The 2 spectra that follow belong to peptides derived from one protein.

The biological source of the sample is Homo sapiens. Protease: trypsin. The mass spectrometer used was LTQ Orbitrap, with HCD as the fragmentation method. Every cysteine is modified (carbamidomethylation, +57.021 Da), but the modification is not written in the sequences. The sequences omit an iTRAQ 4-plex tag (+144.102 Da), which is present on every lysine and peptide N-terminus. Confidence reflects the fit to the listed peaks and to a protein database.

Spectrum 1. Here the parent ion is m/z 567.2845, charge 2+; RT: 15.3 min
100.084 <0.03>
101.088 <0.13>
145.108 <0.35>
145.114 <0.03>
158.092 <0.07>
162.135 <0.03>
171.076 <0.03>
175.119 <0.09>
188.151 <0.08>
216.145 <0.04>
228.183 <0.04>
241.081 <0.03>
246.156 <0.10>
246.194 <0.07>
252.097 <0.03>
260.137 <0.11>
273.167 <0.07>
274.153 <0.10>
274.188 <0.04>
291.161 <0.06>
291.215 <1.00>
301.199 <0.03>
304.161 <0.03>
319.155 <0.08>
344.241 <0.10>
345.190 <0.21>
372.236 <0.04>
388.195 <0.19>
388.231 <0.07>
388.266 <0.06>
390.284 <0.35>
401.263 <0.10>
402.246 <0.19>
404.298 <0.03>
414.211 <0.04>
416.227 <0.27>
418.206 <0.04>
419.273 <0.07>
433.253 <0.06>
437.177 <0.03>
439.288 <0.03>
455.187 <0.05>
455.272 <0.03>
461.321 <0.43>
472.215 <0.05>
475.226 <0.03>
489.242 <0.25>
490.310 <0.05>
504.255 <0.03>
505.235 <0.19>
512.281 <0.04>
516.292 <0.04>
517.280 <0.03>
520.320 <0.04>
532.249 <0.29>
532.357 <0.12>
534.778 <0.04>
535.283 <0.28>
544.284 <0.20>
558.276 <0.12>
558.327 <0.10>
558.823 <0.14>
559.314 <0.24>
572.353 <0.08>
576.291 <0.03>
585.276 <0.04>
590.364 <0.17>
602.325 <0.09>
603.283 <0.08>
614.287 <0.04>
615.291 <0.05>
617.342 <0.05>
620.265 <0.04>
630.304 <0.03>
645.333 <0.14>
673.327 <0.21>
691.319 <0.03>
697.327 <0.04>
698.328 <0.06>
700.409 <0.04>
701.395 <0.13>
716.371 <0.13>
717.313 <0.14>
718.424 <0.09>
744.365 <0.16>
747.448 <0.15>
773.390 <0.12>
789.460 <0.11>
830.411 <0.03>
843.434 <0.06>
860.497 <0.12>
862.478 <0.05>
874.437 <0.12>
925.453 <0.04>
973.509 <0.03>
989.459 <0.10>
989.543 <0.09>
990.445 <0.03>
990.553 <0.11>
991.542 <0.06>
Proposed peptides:
1) DTGNIGQER [99%]
Assignments:
145.108 → cleaved tag
532.249 → b4+
489.242 → y4+
645.333 → b5+
716.371 → y6+
874.437 → y8+
773.390 → y7+
558.276 → precursor-H2O++
260.137 → b1+
175.119 → y1+
602.325 → y5+
158.092 → y1-NH3+
472.215 → y4-NH3+
617.342 → a5+
418.206 → b3+
414.211 → y3-H2O+
504.255 → a4+
304.161 → y2+
830.411 → b7+

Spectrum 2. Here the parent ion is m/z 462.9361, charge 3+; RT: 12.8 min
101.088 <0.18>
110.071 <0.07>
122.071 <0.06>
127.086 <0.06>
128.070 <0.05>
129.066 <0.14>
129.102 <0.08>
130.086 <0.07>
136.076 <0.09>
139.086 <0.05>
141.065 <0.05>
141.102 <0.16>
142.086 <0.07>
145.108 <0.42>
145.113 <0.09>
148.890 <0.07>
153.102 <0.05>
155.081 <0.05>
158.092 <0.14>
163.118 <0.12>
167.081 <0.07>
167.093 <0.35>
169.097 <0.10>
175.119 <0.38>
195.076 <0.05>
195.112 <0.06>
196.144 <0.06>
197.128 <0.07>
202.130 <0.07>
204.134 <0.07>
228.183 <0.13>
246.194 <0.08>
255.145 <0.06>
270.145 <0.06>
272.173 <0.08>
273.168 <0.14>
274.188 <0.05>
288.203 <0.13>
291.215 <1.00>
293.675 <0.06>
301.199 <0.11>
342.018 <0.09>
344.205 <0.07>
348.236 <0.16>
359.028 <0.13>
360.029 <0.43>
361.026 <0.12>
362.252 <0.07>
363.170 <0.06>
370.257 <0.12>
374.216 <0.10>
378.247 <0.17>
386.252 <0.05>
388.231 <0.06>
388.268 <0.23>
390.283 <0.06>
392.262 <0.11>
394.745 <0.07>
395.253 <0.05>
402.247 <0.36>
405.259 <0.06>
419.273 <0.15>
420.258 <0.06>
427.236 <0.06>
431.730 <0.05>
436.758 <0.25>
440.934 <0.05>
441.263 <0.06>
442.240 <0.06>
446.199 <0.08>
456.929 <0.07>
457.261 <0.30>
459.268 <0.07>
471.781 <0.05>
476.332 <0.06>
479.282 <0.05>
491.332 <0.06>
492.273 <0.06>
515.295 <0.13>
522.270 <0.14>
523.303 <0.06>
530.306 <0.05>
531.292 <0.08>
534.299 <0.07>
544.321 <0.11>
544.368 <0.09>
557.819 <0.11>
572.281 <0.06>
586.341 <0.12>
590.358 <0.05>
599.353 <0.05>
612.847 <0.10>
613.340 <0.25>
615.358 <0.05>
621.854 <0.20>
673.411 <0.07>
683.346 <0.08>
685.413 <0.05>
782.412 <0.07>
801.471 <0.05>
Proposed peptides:
1) QIEAQEKPR [99%]
Assignments:
145.108 → cleaved tag
175.119 → y1+
457.261 → precursor-NH3+++
436.758 → y6++
158.092 → y1-NH3+
273.168 → b1+
515.295 → b3+
557.819 → y8++
544.368 → y3+
272.173 → y2+
456.929 → precursor-H2O+++
673.411 → y4+
492.273 → y7-H2O++
255.145 → y2-NH3+
386.252 → b2+
801.471 → y5+

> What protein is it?
Spectrin beta chain, non-erythrocytic 1 (SPTBN1, Q01082).